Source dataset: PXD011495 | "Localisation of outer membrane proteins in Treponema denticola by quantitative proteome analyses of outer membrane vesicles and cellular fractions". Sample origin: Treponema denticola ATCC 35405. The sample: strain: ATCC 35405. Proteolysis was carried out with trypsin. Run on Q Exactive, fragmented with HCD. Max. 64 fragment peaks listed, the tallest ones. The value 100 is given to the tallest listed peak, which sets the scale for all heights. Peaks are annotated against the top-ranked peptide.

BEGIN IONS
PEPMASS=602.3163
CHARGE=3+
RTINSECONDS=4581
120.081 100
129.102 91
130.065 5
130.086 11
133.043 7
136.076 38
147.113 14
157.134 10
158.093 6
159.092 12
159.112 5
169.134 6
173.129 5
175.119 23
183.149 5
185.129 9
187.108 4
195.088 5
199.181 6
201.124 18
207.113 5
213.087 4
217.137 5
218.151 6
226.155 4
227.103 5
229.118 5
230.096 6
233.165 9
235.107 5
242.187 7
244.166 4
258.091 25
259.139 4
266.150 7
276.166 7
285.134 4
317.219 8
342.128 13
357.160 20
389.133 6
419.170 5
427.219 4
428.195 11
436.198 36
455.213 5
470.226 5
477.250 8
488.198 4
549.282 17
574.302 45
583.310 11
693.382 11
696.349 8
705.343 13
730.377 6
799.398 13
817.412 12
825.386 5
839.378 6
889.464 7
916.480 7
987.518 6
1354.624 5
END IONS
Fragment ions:
ion	m/z
y1 +K	147.113
y2 +A	218.151
y3 +V	317.219
y3++	159.112
y4 +C[+57.0215]	477.250
y5 +P	574.302
y6 +M	705.343
y8 +AI	889.464
b2 +KP	226.155
b4 +ED	470.226
b5 +I	583.310
b6 +F	730.377
b7 +S	817.412
b8 +V	916.480
b9 +A	987.518
y1-H2O	129.102
y1-NH3	130.086
y2-NH3	201.124
b4-NH3++	227.103
b7-H2O	799.398
internal PED	342.128
internal PC[+57.0215]V	357.160
internal MPC[+57.0215]	389.133
internal PC[+57.0215]VA	428.195
internal PEDI	455.213
internal MPC[+57.0215]V	488.198
immonium F	120.081
immonium C(cam)	133.043
ID: KPEDIFSVAIMPC[+57.0215]VAK 0.99
Mods: carbamidomethylation on C13
Elemental formula: C81H133N19O23S2
Theoretical neutral mass: 1803.9263 Da
Matched intensity: 58%
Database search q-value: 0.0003
Species: Treponema denticola